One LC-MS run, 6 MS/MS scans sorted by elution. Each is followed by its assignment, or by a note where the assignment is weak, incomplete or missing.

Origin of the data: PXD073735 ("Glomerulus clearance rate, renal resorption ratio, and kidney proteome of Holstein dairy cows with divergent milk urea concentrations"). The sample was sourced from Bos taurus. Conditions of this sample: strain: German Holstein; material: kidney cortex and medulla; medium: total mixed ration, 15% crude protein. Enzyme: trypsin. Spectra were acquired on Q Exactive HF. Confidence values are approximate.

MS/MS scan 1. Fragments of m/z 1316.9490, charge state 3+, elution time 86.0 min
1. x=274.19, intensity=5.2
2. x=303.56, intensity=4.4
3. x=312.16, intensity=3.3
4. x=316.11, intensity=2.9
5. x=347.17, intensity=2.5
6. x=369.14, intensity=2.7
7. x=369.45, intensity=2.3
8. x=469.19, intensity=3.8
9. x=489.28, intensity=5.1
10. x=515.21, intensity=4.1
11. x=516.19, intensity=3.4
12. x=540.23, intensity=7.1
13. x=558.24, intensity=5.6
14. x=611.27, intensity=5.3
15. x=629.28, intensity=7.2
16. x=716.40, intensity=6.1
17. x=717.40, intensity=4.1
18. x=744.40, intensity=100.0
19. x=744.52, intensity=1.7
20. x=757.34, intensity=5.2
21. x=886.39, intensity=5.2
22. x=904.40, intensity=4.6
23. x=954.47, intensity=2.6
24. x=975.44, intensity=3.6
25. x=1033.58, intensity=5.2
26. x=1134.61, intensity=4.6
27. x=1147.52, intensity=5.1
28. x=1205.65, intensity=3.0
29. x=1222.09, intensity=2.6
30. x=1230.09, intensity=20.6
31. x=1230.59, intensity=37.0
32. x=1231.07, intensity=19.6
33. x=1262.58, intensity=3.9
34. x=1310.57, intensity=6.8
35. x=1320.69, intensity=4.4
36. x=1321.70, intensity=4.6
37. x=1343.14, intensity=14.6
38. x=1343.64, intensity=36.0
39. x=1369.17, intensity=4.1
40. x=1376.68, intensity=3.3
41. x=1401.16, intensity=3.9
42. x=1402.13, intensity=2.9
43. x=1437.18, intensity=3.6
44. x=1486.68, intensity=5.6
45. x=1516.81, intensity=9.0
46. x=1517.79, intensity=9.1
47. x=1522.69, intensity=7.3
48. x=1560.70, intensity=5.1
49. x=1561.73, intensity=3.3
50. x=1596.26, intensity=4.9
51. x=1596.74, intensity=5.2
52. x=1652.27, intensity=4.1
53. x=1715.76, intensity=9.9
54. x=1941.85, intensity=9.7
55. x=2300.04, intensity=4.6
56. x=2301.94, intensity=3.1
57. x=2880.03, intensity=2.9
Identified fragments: y2 +VR (274.19) | y6 (744.40) | y10 (1310.57) | y12 +HI (1560.70) | y20(2+) (1230.09) | y22(2+) +PE (1343.14) | y25(2+) +TAD (1486.68) | b5 (558.24) | b6 +A (629.28) | b7 +Q (757.34) | b8 +F (904.40) | b9 +A (975.44) | b11 +TA (1147.52) | b23(2+) (1262.58) | b4-H2O (469.19) | b5-H2O (540.23) | b6-H2O (611.27) | b8-H2O (886.39) | EDA internal (316.11) | AQF internal (347.17) | y20(2+) isotope (1230.59) | y22(2+) isotope (1343.64)
First choice: EIEDAAQFATADPEPPLEELGYHIYC[Propionamide]NDPPFEVR as its M+2 isotope
Certainty: 90%
Intensity explained: 63%; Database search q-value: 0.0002; Source protein: Pyruvate dehydrogenase E1 component subunit alpha, somatic form, mitochondrial (PDHA1, A7MB35); Protein's organism: Bos taurus

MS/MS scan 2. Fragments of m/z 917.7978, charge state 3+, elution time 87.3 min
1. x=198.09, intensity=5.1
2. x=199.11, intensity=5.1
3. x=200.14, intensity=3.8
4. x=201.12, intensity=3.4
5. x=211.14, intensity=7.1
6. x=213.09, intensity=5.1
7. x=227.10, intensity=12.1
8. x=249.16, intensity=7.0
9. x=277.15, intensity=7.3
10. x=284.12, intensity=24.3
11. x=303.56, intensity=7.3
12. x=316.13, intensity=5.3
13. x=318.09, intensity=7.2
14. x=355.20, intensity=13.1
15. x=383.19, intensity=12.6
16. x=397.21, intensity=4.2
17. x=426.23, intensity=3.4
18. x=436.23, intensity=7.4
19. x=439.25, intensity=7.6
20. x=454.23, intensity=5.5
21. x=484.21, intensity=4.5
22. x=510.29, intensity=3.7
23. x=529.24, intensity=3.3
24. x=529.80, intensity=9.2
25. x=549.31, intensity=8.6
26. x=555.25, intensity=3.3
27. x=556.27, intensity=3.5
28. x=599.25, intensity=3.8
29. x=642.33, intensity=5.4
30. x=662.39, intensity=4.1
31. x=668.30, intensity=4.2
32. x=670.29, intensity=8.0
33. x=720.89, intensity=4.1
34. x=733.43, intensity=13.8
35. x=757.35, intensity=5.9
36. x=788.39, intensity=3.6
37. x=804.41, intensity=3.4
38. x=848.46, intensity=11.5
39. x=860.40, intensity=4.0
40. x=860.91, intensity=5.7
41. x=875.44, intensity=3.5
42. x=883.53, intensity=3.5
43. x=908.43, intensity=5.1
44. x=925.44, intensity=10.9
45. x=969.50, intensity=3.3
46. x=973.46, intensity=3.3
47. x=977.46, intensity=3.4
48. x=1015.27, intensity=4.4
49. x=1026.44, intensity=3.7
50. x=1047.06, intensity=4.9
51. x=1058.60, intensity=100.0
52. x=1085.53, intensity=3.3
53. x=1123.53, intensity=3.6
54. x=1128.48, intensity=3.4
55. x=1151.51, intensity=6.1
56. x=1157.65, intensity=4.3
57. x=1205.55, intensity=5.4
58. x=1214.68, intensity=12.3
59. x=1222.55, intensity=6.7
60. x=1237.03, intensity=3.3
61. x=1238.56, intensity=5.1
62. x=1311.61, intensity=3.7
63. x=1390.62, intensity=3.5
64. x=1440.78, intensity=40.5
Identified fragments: y4 (436.23) | y5 +I (549.31) | y6 +I (662.39) | y7 +A (733.43) | y8 +D (848.46) | y10 +PI (1058.60) | y10(2+) (529.80) | y11 +V (1157.65) | y12 +G (1214.68) | y14 +PE (1440.78) | y14(2+) (720.89) | b4 (529.24) | b5 +I (642.33) | b6 +D (757.35) | b8 +PA (925.44) | b11 +WEA (1311.61) | b8-NH3 (908.43) | b10-H2O (1222.55) | b12-H2O (1390.62) | PE-CO internal (199.11) | PI internal (211.14) | DP internal (213.09) | PE internal (227.10) | DPA internal (284.12) | PEGV internal (383.19) | IDPA internal (397.21) | IIDP internal (439.25) | PAWE internal (484.21) | PIDAI internal (510.29) | PAWEA internal (555.25)
First choice: QC[Propionamide]P[Oxidation]IIDPAWEAPEGVPIDAIIFGGR
Certainty: 70%

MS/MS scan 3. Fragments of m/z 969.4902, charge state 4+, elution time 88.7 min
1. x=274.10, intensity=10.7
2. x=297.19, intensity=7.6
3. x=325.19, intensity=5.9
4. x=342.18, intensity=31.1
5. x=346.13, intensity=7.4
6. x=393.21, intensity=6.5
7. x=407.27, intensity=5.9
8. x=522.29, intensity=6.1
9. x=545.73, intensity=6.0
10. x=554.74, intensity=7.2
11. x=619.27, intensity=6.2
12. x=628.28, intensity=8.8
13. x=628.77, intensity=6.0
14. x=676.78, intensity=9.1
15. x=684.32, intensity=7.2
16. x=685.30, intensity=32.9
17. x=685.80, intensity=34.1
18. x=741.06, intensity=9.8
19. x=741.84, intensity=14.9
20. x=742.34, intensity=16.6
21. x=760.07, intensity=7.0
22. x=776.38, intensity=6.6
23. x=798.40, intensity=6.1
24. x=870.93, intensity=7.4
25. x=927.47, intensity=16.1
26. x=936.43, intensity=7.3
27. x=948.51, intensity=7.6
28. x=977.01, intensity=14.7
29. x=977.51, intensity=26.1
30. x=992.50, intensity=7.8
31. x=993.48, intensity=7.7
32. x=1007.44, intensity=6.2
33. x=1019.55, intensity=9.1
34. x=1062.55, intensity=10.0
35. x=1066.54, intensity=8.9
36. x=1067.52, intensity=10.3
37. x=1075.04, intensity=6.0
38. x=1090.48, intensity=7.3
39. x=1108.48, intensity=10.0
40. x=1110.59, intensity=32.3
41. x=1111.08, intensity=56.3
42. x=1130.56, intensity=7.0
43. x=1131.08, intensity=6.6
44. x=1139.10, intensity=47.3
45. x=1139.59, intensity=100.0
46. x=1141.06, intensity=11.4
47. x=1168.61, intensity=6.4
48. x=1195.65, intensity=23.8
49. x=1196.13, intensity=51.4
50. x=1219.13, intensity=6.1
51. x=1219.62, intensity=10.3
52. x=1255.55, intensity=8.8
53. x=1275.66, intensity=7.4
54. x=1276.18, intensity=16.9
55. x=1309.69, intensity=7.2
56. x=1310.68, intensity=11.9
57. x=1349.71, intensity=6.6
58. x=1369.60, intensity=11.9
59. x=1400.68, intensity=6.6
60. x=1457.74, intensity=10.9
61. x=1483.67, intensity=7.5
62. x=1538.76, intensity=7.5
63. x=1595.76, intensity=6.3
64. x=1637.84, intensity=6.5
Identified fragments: y3 +LFK (407.27) | y4 +D (522.29) | y14(2+) (870.93) | y15(2+) +L (927.47) | y16(2+) +V (977.01) | y19(2+) +PGL (1110.59) | y20(2+) +G (1139.10) | y21(2+) +I (1195.65) | b9 (1007.44) | b10 +T (1108.48) | b10(2+) (554.74) | b11 +F (1255.55) | b11(2+) (628.28) | b12 +N (1369.60) | b12(2+) (685.30) | b13(2+) +I (741.84) | b14 +I (1595.76) | b20(2+) (1066.54) | y10-H2O (1309.69) | y10-NH3 (1310.68) | b6-NH3(2+) (346.13) | b10-H2O (1090.48) | b10-H2O(2+) (545.73) | b11-H2O(2+) (619.27) | b12-NH3(2+) (676.78) | IGPG internal (325.19) | b12(2+) isotope (685.80) | b13(2+) isotope (742.34) | y16(2+) isotope (977.51)
First choice: DPNPM[Oxidation]HIDATFNIIGPGLVLSNPDRPC[Propionamide]HQIDLFK as its M+3 isotope
Certainty: 75%
Other possibilities: DPNPMH[Oxidation]IDATFNIIGPGLVLSNPDRPC[Propionamide]HQIDLFK as its M+3 isotope, 5%
These differ only in where the modification sits.

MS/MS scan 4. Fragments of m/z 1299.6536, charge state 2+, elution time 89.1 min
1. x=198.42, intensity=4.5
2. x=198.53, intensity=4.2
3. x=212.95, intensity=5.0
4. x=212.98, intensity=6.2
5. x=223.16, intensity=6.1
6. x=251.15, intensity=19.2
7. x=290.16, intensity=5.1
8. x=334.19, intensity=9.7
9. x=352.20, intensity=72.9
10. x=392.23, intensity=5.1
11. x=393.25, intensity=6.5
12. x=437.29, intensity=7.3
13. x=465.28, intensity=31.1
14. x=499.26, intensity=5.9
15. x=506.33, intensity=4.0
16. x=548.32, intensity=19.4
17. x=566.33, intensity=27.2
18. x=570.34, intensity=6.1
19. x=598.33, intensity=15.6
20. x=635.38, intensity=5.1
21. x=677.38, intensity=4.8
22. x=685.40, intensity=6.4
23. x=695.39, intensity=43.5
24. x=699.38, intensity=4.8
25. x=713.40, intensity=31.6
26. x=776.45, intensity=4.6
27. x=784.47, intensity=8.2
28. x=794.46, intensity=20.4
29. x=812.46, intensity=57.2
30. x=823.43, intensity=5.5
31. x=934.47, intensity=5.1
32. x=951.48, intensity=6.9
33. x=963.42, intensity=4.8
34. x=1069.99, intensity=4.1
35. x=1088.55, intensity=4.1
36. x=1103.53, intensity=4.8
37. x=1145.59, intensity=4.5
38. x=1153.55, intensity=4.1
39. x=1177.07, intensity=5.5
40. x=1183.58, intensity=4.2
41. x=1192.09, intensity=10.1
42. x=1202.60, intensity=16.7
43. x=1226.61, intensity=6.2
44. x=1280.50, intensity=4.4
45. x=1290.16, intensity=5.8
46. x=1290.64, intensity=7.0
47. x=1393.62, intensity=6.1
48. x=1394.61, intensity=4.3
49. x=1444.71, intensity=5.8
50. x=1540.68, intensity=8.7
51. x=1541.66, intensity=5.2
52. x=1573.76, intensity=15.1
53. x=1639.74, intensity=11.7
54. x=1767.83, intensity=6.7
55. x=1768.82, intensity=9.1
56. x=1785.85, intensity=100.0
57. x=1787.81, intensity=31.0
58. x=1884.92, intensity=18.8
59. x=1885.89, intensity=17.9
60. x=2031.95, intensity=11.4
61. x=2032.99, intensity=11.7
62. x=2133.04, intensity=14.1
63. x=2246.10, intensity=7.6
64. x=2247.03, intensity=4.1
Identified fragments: y3 +FVK (393.25) | y4 +L (506.33) | y5 +E (635.38) | y7 +GM (823.43) | y8 +Q (951.48) | y9 +H (1088.55) | y10 +G (1145.59) | y11 +G (1202.60) | y13 +EI (1444.71) | y14 +E (1573.76) | y16 +PD (1785.85) | y17 +V (1884.92) | y19 +TF (2133.04) | y20 +L (2246.10) | y21(2+) +H (1192.09) | b3 +TIH (352.20) | b4 +L (465.28) | b5 +T (566.33) | b6 +F (713.40) | b7 +V (812.46) | y8-NH3 (934.47) | y16-H2O (1767.83) | y16-NH3 (1768.82) | y21-NH3(2+) (1183.58) | b3-H2O (334.19) | b5-H2O (548.32) | b6-H2O (695.39) | b7-H2O (794.46) | a4 (437.29) | a6 (685.40) | a7 (784.47) | prec-H2O(2+) (1290.16) | prec-NH3(2+) (1290.64) | IH-CO internal (223.16) | IH internal (251.15) | HLTF internal (499.26)
First choice: TIHLTFVPDEEIGGHQGMELFVK as its M+1 isotope
Certainty: 99%
Intensity explained: 75%; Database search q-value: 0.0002; Source protein: N-acyl-aliphatic-L-amino acid amidohydrolase (ACY1, F1MR63); Protein's organism: Bos taurus

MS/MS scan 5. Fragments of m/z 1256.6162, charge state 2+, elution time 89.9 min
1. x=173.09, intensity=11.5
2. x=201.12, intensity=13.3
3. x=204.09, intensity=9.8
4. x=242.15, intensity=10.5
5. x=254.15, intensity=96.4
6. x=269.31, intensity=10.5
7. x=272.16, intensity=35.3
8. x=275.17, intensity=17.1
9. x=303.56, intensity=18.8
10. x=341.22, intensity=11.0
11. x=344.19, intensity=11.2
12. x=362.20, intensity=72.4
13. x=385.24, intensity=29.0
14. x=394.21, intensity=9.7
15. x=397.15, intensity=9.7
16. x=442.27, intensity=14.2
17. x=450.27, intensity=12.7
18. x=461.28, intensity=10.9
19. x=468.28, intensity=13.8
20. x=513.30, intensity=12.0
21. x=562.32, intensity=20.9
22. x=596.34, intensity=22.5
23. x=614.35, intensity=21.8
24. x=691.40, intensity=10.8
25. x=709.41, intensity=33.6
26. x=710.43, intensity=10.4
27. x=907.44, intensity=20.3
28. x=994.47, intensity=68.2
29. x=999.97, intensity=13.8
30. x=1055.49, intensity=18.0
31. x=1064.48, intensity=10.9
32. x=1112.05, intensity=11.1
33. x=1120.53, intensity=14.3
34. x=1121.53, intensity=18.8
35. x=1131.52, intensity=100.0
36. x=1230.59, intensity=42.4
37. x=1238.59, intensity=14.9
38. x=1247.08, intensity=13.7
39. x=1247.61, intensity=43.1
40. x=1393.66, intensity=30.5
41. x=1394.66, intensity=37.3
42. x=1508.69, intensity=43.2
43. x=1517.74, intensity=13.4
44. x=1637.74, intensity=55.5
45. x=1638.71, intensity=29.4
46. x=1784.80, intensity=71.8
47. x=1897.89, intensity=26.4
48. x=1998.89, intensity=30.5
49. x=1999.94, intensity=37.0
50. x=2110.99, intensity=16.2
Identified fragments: y3 +GAK (275.17) | y4 +S (362.20) | y5 +V (461.28) | y6 +T (562.32) | y9 +SEE (907.44) | y10 +S (994.47) | y11 +H (1131.52) | y12 +V (1230.59) | y13 +Y (1393.66) | y14 +D (1508.69) | y15 +E (1637.74) | y16 +F (1784.80) | y17 +L (1897.89) | y18 +T (1998.89) | y18(2+) (999.97) | y20(2+) +LQ (1120.53) | b2 +AT (173.09) | b3 +V (272.16) | b4 +L (385.24) | b5 +Q (513.30) | b6 +T (614.35) | b13 (1517.74) | y2-NH3 (201.12) | y4-H2O (344.19) | y19-NH3(2+) (1055.49) | b3-H2O (254.15) | b6-H2O (596.34) | b7-H2O (709.41) | prec-NH3(2+) (1247.61) | LQ internal (242.15) | VLQ internal (341.22) | y13 isotope (1394.66)
First choice: ATVLQTLFEDYVHSSEETVSGAK as its M+1 isotope
Certainty: 99%
Intensity explained: 80%; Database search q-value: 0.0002; Source protein: ATP-dependent RNA helicase (DDX31, A0AAA9RRF7); Protein's organism: Bos taurus

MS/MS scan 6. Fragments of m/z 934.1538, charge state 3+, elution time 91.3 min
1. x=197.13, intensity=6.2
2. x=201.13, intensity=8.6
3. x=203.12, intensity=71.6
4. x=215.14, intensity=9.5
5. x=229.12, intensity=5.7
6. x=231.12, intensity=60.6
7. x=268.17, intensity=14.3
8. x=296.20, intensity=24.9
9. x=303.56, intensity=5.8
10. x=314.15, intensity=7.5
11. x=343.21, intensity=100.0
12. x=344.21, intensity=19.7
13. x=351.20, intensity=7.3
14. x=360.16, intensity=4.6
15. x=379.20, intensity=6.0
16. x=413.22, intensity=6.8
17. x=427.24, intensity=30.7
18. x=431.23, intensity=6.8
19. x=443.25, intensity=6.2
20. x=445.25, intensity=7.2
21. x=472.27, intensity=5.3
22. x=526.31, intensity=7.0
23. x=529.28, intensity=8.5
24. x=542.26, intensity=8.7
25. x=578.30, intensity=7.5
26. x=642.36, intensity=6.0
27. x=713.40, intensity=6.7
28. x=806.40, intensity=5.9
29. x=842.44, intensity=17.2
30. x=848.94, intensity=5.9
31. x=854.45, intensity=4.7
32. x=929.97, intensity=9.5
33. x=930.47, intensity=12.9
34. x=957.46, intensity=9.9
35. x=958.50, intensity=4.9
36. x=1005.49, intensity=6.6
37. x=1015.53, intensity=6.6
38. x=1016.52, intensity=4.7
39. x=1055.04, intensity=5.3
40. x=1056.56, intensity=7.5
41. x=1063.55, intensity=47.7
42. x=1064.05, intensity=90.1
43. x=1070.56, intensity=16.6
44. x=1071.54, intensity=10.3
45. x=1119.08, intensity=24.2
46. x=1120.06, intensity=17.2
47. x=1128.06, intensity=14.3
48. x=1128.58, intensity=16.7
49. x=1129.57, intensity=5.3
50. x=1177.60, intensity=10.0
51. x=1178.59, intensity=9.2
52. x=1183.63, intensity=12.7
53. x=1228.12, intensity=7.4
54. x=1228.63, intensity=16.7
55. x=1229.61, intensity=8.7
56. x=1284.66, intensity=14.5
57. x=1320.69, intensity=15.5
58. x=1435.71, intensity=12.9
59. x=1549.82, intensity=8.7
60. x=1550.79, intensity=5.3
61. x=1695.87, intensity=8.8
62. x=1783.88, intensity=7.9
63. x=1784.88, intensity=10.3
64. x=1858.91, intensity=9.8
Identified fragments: y3 +PAR (343.21) | y5 +AD (529.28) | y6 +L (642.36) | y7 +A (713.40) | y8 +E (842.44) | y9 +D (957.46) | y10 +L (1070.56) | y11 +L (1183.63) | y12 +H (1320.69) | y13 +D (1435.71) | y15 +FI (1695.87) | y16 +Y (1858.91) | y16(2+) (929.97) | y19(2+) +PGI (1063.55) | y20(2+) +E (1128.06) | y21(2+) +V (1177.60) | y22(2+) +T (1228.12) | y23(2+) +L (1284.66) | b2 +MV (231.12) | b3 +L (344.21) | b4 +T (445.25) | b22(2+) (1228.63) | y8-NH3(2+) (413.22) | y19-NH3(2+) (1055.04) | y20-H2O(2+) (1119.08) | b4-H2O (427.24) | b5-H2O (526.31) | a2 (203.12) | LT-H2O internal (197.13) | TV internal (201.13) | LT internal (215.14) | VE internal (229.12) | PGI internal (268.17) | PGIY internal (431.23) | PGIYF internal (578.30) | y16(2+) isotope (930.47) | y19(2+) isotope (1064.05)
First choice: MVLTVEPGIYFIDHLLDEALADPAR as its M+2 isotope
Certainty: 99%
Intensity explained: 77%; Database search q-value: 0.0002; Source protein: Xaa-Pro dipeptidase (PEPD, A0AAA9U062); Protein's organism: Bos taurus